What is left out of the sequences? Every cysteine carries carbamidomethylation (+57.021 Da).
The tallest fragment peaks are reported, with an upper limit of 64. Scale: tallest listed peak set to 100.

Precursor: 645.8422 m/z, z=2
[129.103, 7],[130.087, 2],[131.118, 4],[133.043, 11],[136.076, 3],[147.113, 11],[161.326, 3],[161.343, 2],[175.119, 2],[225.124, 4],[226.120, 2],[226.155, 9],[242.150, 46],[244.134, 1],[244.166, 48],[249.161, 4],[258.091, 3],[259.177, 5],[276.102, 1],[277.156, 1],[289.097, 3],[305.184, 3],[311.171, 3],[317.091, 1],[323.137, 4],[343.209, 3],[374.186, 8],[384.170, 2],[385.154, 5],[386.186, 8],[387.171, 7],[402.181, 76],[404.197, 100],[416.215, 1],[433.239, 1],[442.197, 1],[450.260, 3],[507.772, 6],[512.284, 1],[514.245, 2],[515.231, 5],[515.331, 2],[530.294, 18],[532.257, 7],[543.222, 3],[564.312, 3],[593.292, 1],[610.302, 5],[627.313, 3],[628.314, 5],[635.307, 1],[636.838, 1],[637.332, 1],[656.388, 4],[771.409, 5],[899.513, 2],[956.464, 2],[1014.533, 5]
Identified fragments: 136.076 imm Y, 175.119 y1, 249.161 a2, 277.156 b2, 343.209 y3, 402.181 b7-NH3++, 450.260 y8++, 507.772 y9++, 564.312 y10++, 635.307 b5, 636.838 prec-H2O++, 637.332 prec-NH3++, 656.388 y6, 771.409 y7, 899.513 y8, 1014.533 y9
Likeliest peptide: YLDKDGQKPAR (99%)
Modified residues: none
Formula: C56H91N17O18
Error: -2.3 ppm
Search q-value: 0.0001
Source protein: Amine oxidase (aoc2, A0A8M1N4I9)
Precursor neutral mass: 1289.670 Da
Order not fixed by the main ion series: G6-K8, P9-A10

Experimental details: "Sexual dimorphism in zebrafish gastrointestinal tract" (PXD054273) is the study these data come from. The sample was sourced from Danio rerio. Sample conditions: material: gastrointestinal tract. Proteolysis was carried out with trypsin. The instrument was Q Exactive HF, and the fragmentation method was HCD.